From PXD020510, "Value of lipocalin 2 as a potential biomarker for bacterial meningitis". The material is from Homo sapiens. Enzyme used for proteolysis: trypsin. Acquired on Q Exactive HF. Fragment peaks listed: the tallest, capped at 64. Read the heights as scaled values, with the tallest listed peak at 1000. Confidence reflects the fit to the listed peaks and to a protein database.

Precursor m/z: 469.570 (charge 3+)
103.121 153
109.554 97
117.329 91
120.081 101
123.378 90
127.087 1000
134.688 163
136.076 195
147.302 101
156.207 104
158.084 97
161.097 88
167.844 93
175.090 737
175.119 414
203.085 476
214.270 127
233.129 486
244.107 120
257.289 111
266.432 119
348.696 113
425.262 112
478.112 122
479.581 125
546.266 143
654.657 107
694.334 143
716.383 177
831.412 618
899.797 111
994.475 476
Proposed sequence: AMLPYDQYLHR (0.99)
Mods: none
Formula: C64H95N17O17S
Intensity explained: 46%
Source protein: Glucose-6-phosphate isomerase (GPI, P06744)
Location: 337-347
Precursor neutral mass: 1405.688 Da
Order taken from the database: A1-M2, Q7-Y8, L9-H10
Peak labels: 136.076 imm Y; 175.090 a2; 175.119 y1; 203.085 b2; 425.262 y3; 546.266 y8(2+); 716.383 y5; 831.412 y6; 994.475 y7